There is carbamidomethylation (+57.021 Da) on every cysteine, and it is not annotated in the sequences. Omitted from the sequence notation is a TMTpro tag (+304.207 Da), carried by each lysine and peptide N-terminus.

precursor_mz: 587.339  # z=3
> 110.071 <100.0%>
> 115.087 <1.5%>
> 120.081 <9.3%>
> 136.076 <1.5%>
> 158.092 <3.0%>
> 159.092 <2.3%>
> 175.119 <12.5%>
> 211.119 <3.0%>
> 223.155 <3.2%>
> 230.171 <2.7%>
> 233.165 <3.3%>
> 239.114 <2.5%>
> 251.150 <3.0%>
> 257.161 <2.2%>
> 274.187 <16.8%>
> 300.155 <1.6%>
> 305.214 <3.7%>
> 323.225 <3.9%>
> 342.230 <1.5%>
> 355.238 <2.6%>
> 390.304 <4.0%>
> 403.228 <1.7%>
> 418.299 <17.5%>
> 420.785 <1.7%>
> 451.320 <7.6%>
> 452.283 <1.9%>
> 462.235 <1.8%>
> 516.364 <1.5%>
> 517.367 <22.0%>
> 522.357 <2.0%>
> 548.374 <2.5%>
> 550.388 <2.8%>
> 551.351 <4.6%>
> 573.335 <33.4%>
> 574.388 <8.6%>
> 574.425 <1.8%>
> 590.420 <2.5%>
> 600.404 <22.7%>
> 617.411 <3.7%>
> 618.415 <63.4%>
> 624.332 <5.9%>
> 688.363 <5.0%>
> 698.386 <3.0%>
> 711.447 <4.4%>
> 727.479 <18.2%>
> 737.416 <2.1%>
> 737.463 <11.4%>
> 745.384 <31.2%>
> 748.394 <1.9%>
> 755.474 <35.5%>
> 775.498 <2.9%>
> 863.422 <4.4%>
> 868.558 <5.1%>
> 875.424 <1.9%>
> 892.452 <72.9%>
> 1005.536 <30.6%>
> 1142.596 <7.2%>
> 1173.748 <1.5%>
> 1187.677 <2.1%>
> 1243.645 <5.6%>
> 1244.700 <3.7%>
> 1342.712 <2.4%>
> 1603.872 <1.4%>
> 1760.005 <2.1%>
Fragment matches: 175.119 y1 +R; 274.187 y2 +V; 403.228 y3 +E; 573.335 y5 +GL; 688.363 y6 +D; 745.384 y7 +G; 892.452 y8 +F; 1005.536 y9 +L; 1142.596 y10 +H; 1243.645 y11 +T; 1342.712 y12 +V; 418.299 b1 +L; 517.367 b2 +V; 618.415 b3 +T; 755.474 b4 +H; 868.558 b5 +L; 1187.677 b8 +FGD; 1244.700 b9 +G; 158.092 y1-NH3; 257.161 y2-NH3; 875.424 y8-NH3; 600.404 b3-H2O; 737.463 b4-H2O; 390.304 a1; 590.420 a3; 727.479 a4; 1760.005 precursor; 211.119 internal TH-CO; 223.155 internal HL-CO; 239.114 internal TH; 251.150 internal HL; 300.155 internal GLE; 110.071 imm(H); 120.081 imm(F); 305.214 tag ion
Candidate peptides:
#1 LVTHLFGDGLEVR - 0.99
Molecular formula: C74[13C]7H131N19[15N]2O22
Monoisotopic mass: 1758.9953 Da
Matched intensity: 87%
Backbone bonds with an ion: 12 of 12
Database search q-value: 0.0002
Organism: Rattus norvegicus
Observed mass: 1758.995 Da

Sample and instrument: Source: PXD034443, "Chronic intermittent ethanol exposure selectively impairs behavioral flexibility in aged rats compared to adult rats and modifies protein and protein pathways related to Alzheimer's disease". The sample under study is from Rattus norvegicus. Digestion: trypsin. Instrument: Q Exactive HF.